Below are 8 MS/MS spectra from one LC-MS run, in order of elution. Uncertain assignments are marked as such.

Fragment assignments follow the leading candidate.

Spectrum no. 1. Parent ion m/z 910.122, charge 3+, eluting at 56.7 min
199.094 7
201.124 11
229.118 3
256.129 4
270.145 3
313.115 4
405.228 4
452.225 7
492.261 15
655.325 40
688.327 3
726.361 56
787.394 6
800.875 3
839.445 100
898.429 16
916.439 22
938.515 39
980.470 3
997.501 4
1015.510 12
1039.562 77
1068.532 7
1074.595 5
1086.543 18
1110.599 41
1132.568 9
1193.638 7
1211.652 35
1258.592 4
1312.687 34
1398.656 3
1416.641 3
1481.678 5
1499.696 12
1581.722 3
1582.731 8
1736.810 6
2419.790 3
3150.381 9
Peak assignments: {"y3": 405.23, "y4": 492.26, "y5": 655.33, "y6": 726.36, "y7": 839.45, "y8": 938.52, "y9": 1039.56, "y10": 1110.60, "y11": 1211.65, "y12": 1312.69, "b2": 229.12, "b8": 916.44, "b9": 1015.51, "b10": 1086.54, "b12": 1258.59, "y11-H2O": 1193.64, "b8-H2O": 898.43, "b9-H2O": 997.50, "b10-H2O": 1068.53, "b14-H2O": 1398.66, "b15-H2O": 1499.70, "b16-H2O++": 800.88, "a2": 201.12}
Candidates: {"EVATK[+57.0215]TNDVAGDGTTTATVLAYSMVR": "more likely than not"}

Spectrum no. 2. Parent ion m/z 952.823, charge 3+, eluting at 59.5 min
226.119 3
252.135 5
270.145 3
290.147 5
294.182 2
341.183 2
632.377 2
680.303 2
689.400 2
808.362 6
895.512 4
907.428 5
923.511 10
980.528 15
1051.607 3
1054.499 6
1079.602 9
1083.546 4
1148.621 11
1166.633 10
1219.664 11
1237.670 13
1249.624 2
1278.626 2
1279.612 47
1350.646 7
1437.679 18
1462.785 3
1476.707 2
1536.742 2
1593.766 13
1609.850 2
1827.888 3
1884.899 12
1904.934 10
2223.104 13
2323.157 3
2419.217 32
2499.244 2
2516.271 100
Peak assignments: {"y2": 290.15, "y5": 680.30, "y6": 808.36, "y7": 907.43, "y8": 1054.50, "y10": 1279.61, "y11": 1350.65, "y12": 1437.68, "y13": 1536.74, "y14": 1593.77, "y16": 1827.89, "y17": 1884.90, "y20++": 1083.55, "y21": 2223.10, "y23": 2419.22, "y24": 2516.27, "b3": 270.15, "b4": 341.18, "y24-NH3": 2499.24, "y24-H2O++": 1249.62, "b3-H2O": 252.14, "int(PQ)": 226.12, "int(PPV)": 294.18}
Candidates: {"ATPAPPVGPALGPHGVSAPQFVQQFN[+0.9840]DR": "highly likely", "ATPAPPVGPALGPHGVSAPQFVQQ[+0.9840]FNDR": "less likely"}
The fragments leave the site open.

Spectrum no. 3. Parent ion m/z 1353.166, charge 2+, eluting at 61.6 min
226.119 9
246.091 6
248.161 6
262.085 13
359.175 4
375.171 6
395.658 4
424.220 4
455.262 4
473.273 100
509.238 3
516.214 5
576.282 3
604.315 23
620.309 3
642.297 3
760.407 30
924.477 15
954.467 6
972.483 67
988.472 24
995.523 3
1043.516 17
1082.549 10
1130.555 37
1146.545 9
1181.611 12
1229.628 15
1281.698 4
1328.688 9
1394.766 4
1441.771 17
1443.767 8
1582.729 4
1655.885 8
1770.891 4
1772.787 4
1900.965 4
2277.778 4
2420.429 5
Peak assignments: {"y2": 248.16, "y4": 473.27, "y5": 604.32, "y7": 760.41, "y9": 972.48, "y10": 1043.52, "y11": 1130.56, "y12": 1229.63, "y13": 1328.69, "y14": 1441.77, "y19": 1900.97, "b2": 262.09, "b3": 375.17, "y4-H2O": 455.26, "y9-H2O": 954.47, "b5-NH3": 516.21, "int(PQ)": 226.12}
Candidates: {"NM[+15.9949]ITGAAQMDGGVLVVSAPDGVMPQTK as its M+2 isotope": "more likely than not", "NMITGAAQM[+15.9949]DGGVLVVSAPDGVMPQTK as its M+2 isotope": "less likely"}
The fragments leave the site open.

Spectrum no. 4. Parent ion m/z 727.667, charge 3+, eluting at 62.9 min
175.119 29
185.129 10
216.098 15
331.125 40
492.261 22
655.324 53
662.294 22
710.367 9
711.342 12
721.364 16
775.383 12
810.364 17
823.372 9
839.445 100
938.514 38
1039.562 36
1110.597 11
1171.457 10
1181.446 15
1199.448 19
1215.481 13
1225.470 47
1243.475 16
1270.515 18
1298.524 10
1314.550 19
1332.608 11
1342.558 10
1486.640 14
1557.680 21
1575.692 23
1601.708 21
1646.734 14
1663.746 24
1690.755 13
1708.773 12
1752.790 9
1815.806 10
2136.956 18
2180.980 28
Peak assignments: {"y1": 175.12, "y4": 492.26, "y5": 655.32, "y7": 839.45, "y8": 938.51, "y9": 1039.56, "y10": 1110.60, "b2": 216.10, "b3": 331.13, "b13": 1243.48, "y16-NH3": 1663.75, "b13-H2O": 1225.47, "a13": 1215.48, "parent": 2180.98, "int(LA)": 185.13}
Candidates: {"TNDVAGDGTTTATVLAYSMVR with a calcium ion in place of two protons (+37.947 Da) (unlocalised)": "about even"}

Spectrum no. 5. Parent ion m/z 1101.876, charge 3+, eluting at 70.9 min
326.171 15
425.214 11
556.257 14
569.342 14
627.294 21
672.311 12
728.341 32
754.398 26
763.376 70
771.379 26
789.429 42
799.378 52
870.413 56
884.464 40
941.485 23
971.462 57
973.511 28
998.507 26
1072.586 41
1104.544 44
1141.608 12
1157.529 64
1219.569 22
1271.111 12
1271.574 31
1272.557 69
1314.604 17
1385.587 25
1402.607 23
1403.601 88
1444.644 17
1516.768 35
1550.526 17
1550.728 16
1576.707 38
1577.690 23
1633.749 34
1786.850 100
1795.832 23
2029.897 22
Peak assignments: {"y5": 569.34, "y7": 789.43, "y9": 1104.54, "y10": 1219.57, "y13": 1576.71, "y15": 1786.85, "b6": 763.38, "b8": 973.51, "b9": 1072.59, "b13": 1516.77, "y12-NH3": 1444.64, "b10-H2O": 1141.61, "int(DPL)": 326.17}
Candidates: {"KWVDAYPIVSIEDPLDQNDWEGYAHITK as its M+1 isotope": "highly likely"}

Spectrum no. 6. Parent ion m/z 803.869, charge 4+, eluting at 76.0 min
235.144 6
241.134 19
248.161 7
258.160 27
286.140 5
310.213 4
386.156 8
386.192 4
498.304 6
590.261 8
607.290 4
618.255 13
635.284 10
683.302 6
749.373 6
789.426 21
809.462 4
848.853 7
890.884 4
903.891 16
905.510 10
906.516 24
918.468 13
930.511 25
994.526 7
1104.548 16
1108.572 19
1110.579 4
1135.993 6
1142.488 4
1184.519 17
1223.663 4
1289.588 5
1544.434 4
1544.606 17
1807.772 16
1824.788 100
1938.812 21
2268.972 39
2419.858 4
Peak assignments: {"y2": 248.16, "y4": 498.30, "y7": 789.43, "y8": 918.47, "y9": 1104.55, "y15": 1824.79, "y19": 2268.97, "y20++": 1184.52, "y22++": 1289.59, "b5": 635.28, "y15-NH3": 1807.77, "y15-H2O++": 903.89, "a2": 258.16, "a5": 607.29, "int(VDA)": 286.14, "int(PIV)": 310.21}
Candidates: {"WVDAYPIVSIEDPLDQNDWEGYAHITK with a calcium ion in place of two protons (+37.947 Da) (unlocalised)": "about even"}

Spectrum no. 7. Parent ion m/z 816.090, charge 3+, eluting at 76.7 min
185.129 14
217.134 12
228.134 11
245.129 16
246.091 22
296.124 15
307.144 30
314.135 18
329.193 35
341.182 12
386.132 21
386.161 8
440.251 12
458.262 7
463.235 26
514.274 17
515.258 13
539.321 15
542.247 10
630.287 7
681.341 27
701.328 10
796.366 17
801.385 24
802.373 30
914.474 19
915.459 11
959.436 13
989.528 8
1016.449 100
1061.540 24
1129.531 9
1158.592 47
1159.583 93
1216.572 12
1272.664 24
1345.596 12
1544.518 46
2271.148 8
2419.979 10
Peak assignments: {"y3": 329.19, "y5": 515.26, "y6": 630.29, "y7": 701.33, "y8": 802.37, "y9": 915.46, "y11": 1159.58, "y12": 1272.66, "b2": 185.13}
Candidates: {"IALSSSASTEINLPFITADAN[+0.9840]GPR": "highly likely"}

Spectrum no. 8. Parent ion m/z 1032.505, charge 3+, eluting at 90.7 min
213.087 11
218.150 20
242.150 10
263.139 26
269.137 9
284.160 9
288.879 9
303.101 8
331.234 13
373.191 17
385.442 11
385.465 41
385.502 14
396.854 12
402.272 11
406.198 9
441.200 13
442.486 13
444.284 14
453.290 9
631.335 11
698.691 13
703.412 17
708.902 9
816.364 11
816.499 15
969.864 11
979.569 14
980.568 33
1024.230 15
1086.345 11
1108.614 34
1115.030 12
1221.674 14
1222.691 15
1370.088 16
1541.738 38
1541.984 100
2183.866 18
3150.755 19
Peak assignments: {"y2": 218.15, "y3": 331.23, "y4": 402.27, "y6": 703.41, "y7": 816.50, "y8": 979.57, "y9": 1108.61, "y10": 1221.67}
Candidates: {"ATSVGDEGGFAPDLDNEQALEYIMK[+42.0106]AIAK": "about even"}

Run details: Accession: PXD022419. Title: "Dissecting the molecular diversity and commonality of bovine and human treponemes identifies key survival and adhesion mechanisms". Sample details: organism: Treponema phagedenis; material: cell pellet. Digestion: trypsin. Instrument used: Q Exactive.